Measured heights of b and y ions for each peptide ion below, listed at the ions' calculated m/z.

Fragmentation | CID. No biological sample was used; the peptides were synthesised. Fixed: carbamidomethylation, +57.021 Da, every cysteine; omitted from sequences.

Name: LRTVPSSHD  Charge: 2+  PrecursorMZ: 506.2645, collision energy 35
{270.192, 5} <b2>
{271.104, 23} <y2>
{327.700, 1} <b6^2+>
{358.136, 8} <y3>
{371.240, 5} <b3>
{439.746, 58} <b8^2+>
{445.168, 5} <y4>
{470.309, 47} <b4>
{542.221, 45} <y5>
{567.361, 5} <b5>
{641.289, 4} <y6>
{654.393, 26} <b6>
{741.425, 100} <b7>
{742.337, 44} <y7>

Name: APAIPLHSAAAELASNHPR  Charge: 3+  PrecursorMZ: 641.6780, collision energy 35
{240.134, 4} <b3>
{272.172, 3} <y2>
{341.175, 1} <y6^2+>
{353.218, 9} <b4>
{409.231, 2} <y3>
{462.238, 2} <y8^2+>
{500.782, 3} <b11^2+>
{523.274, 2} <y4>
{563.355, 3} <b6>
{565.304, 3} <b12^2+>
{568.794, 2} <y11^2+>
{610.306, 21} <y5>
{612.310, 4} <y12^2+>
{621.846, 6} <b13^2+>
{657.364, 1} <b14^2+>
{680.839, 2} <y13^2+>
{681.343, 5} <y6>
{737.381, 2} <y14^2+>
{785.908, 100} <y15^2+>
{787.446, 27} <b8>
{794.427, 2} <y7>
{826.431, 3} <b17^2+>
{842.450, 7} <y16^2+>
{874.958, 1} <b18^2+>
{877.968, 16} <y17^2+>
{923.469, 1} <y8>
{926.495, 2} <y18^2+>

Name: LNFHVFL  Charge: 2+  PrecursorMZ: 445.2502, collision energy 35
{132.102, 13} <y1>
{228.134, 30} <b2>
{279.170, 32} <y2>
{375.203, 3} <b3>
{378.239, 6} <y3>
{379.703, 22} <b6^2+>
{388.708, 2} <y6^2+>
{512.262, 10} <b4>
{515.298, 8} <y4>
{611.330, 37} <b5>
{662.366, 69} <y5>
{758.398, 100} <b6>
{776.409, 26} <y6>

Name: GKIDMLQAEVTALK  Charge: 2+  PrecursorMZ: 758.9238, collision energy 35
{260.197, 4} <y2>
{299.208, 16} <b3>
{331.234, 12} <y3>
{366.219, 2} <y7^2+>
{414.235, 25} <b4>
{429.231, 3} <b8^2+>
{430.248, 6} <y8^2+>
{432.282, 28} <y4>
{493.752, 4} <b9^2+>
{531.350, 27} <y5>
{543.287, 6} <b10^2+>
{545.275, 28} <b5>
{593.810, 8} <b11^2+>
{609.824, 3} <y11^2+>
{629.329, 19} <b12^2+>
{658.359, 56} <b6>
{660.393, 34} <y6>
{666.366, 7} <y12^2+>
{685.871, 12} <b13^2+>
{730.413, 29} <y13^2+>
{731.430, 90} <y7>
{786.418, 24} <b7>
{857.455, 22} <b8>
{859.488, 85} <y8>
{972.572, 100} <y9>
{986.498, 23} <b9>
{1085.566, 27} <b10>
{1103.613, 59} <y10>
{1186.614, 18} <b11>
{1218.640, 95} <y11>
{1257.651, 24} <b12>
{1331.724, 58} <y12>
{1370.735, 26} <b13>

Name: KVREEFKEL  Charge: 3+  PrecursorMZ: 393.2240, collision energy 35
{459.264, 17} <b7^2+>
{475.751, 17} <y7^2+>
{523.785, 42} <b8^2+>
{525.285, 100} <y8^2+>

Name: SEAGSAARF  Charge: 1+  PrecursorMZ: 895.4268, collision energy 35
{322.187, 1} <y2>
{393.224, 1} <y3>
{464.262, 2} <y4>
{503.210, 1} <b6>
{551.294, 1} <y5>
{574.247, 2} <b7>
{608.315, 2} <y6>
{679.352, 100} <y7>
{730.348, 21} <b8>
{808.395, 1} <y8>

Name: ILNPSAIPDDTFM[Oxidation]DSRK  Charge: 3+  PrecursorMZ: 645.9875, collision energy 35
{227.175, 8} <b2>
{341.218, 11} <b3>
{565.743, 5} <y9^2+>
{614.269, 5} <y10^2+>
{670.811, 4} <y11^2+>
{706.330, 4} <y12^2+>
{749.846, 5} <y13^2+>
{798.372, 100} <y14^2+>
{799.377, 30} <y6>
{855.394, 79} <y15^2+>
{911.936, 3} <y16^2+>

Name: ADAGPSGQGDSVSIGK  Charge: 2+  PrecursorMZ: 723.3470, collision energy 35
{204.134, 4} <y2>
{315.130, 4} <b4>
{317.218, 8} <y3>
{404.250, 43} <y4>
{499.215, 6} <b6>
{503.319, 6} <y5>
{556.236, 5} <b7>
{566.286, 100} <y12^2+>
{590.351, 19} <y6>
{594.796, 99} <y13^2+>
{630.315, 70} <y14^2+>
{684.295, 21} <b8>
{687.828, 5} <y15^2+>
{705.378, 24} <y7>
{741.316, 2} <b9>
{762.399, 59} <y8>
{856.343, 13} <b10>
{890.458, 16} <y9>
{943.375, 4} <b11>
{947.479, 39} <y10>
{1034.511, 9} <y11>
{1042.444, 22} <b12>
{1129.476, 7} <b13>
{1131.564, 32} <y12>
{1188.585, 10} <y13>
{1242.560, 26} <b14>
{1259.623, 1} <y14>
{1299.581, 4} <b15>

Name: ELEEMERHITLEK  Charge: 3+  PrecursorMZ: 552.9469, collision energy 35
{448.769, 38} <y7^2+>
{459.205, 8} <b7^2+>
{490.287, 38} <y4>
{513.291, 15} <y8^2+>
{578.811, 46} <y9^2+>
{603.371, 15} <y5>
{634.801, 8} <b10^2+>
{643.332, 54} <y10^2+>
{707.853, 100} <y11^2+>
{755.864, 54} <b12^2+>
{764.395, 8} <y12^2+>

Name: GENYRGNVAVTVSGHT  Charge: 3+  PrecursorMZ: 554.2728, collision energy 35
{187.071, 4} <b2>
{201.093, 3} <y4^2+>
{257.124, 2} <y2>
{301.114, 6} <b3>
{314.146, 24} <y3>
{339.154, 2} <b6^2+>
{350.685, 15} <y7^2+>
{386.203, 3} <y8^2+>
{396.175, 2} <b7^2+>
{401.178, 53} <y4>
{435.738, 2} <y9^2+>
{445.709, 19} <b8^2+>
{464.178, 11} <b4>
{481.228, 52} <b9^2+>
{492.759, 6} <y10^2+>
{500.246, 44} <y5>
{521.270, 8} <y11^2+>
{530.762, 100} <b10^2+>
{581.286, 48} <b11^2+>
{599.320, 1} <y12^2+>
{601.294, 81} <y6>
{620.279, 4} <b5>
{630.820, 25} <b12^2+>
{674.336, 36} <b13^2+>
{677.300, 5} <b6>
{680.852, 5} <y13^2+>
{700.362, 45} <y7>
{702.847, 6} <b14^2+>
{737.873, 20} <y14^2+>
{771.400, 65} <y8>
{791.343, 2} <b7>
{890.411, 10} <b8>
{961.449, 15} <b9>
{1060.517, 5} <b10>

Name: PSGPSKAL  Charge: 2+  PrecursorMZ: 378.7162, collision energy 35
{132.102, 12} <y1>
{185.092, 38} <b2>
{203.139, 23} <y2>
{242.114, 8} <b3>
{258.163, 2} <y5^2+>
{277.650, 3} <b6^2+>
{286.674, 3} <y6^2+>
{313.169, 28} <b7^2+>
{330.190, 2} <y7^2+>
{331.234, 4} <y3>
{339.166, 2} <b4>
{418.266, 2} <y4>
{426.198, 5} <b5>
{515.319, 17} <y5>
{554.293, 42} <b6>
{572.340, 100} <y6>
{625.330, 12} <b7>
{659.372, 58} <y7>